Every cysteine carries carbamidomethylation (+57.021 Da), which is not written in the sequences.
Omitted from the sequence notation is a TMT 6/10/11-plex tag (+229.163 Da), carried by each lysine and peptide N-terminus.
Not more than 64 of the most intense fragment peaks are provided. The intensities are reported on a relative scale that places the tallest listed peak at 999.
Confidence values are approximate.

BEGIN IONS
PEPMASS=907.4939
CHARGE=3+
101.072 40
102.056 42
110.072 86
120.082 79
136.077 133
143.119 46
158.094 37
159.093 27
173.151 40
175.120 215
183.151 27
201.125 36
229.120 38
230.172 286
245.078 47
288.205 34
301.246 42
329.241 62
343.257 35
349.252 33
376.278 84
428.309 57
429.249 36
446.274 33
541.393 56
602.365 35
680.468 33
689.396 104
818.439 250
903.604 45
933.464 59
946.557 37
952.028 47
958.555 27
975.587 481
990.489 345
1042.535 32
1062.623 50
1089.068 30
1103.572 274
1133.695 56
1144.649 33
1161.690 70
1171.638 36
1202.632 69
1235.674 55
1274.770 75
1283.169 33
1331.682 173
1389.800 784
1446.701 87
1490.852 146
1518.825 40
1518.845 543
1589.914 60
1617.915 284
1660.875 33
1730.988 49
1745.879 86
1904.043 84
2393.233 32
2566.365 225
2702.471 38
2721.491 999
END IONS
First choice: VVIRYDSVLDEVLGDESGVTGIR - secure
Modifications: only the fixed ones
Mass error: +0.1 ppm
Bonds covered: 19 of 22
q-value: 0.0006
Measured neutral mass: 2719.460 Da
Ions assigned: 102.056 [immonium E], 136.077 [immonium Y], 158.094 [y1-17], 175.120 [y1], 201.125 [internal VT], 229.120 [internal LD], 230.172 [cleaved tag], 245.078 [internal DE], 288.205 [y2], 301.246 [a1], 329.241 [b1], 349.252 [b4(2+)], 428.309 [b2], 429.249 [y4-17], 446.274 [y4], 541.393 [b3], 602.365 [y6], 680.468 [b4-17], 689.396 [y7], 818.439 [y8], 933.464 [y9], 952.028 [b15(2+)], 958.555 [b6-17], 975.587 [b6], 990.489 [y10], 1062.623 [b7], 1103.572 [y11], 1133.695 [a8], 1144.649 [b8-17], 1161.690 [b8], 1202.632 [y12], 1274.770 [b9], 1331.682 [y13], 1389.800 [b10], 1446.701 [y14], 1490.852 [a11], 1518.845 [b11], 1589.914 [a12], 1617.915 [b12], 1730.988 [b13], 1745.879 [y17]

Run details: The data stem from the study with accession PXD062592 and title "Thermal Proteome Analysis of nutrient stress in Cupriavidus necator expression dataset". The biological material was derived from Cupriavidus necator H16. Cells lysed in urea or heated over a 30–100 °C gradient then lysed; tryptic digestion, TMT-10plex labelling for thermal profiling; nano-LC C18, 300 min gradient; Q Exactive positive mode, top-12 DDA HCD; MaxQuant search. Experimental condition: strain: H16; material: cells. Proteolysis: trypsin. Instrument = Q Exactive. The peak lists were processed by MaxQuant, which moves fragments of known charge to their 1+ m/z.